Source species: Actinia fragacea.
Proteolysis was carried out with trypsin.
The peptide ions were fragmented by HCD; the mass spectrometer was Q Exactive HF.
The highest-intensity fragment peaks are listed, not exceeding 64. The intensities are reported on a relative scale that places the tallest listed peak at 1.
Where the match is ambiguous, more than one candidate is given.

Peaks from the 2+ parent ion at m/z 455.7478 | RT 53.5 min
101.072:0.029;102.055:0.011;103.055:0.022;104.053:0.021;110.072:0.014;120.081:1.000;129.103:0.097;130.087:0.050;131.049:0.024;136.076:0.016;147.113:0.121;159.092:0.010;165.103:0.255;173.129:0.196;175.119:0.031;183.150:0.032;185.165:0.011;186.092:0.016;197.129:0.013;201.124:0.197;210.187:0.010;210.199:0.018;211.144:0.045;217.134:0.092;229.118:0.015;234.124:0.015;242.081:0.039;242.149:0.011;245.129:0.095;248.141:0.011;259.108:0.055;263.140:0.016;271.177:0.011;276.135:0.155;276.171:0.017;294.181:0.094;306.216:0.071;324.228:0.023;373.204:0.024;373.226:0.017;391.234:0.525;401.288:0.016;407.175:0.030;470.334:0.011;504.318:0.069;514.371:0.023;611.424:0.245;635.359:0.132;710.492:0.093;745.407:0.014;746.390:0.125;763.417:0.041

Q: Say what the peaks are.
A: 147.113 y1+, 294.181 y2+, 391.234 y3+, 504.318 y4+, 635.359 y5+, 763.417 y6+, 276.135 b2+, 407.175 b3+, 129.103 y1-H2O+, 130.087 y1-NH3+, 276.171 y2-H2O+, 373.226 y3-H2O+, 746.390 y6-NH3+, 259.108 b2-NH3+, 248.141 a2+, 183.150 internal-LP-CO, 211.144 internal-LP, 217.134 internal-PF-CO, 245.129 internal-PF, 101.072 imm. Q, 104.053 imm. M, 120.081 imm. F

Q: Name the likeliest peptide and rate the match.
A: FQMLPFK
Assignment confidence: 99%

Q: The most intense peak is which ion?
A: The peak at m/z 120.081 comes from imm. F, that is, the immonium ion of phenylalanine.

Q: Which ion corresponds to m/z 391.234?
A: At m/z 391.234: y3+, corresponding to the last 3 residues (PFK), charge 1+.

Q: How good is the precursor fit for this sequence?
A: The m/z calculates to 455.7464, so the error is +3.1 ppm.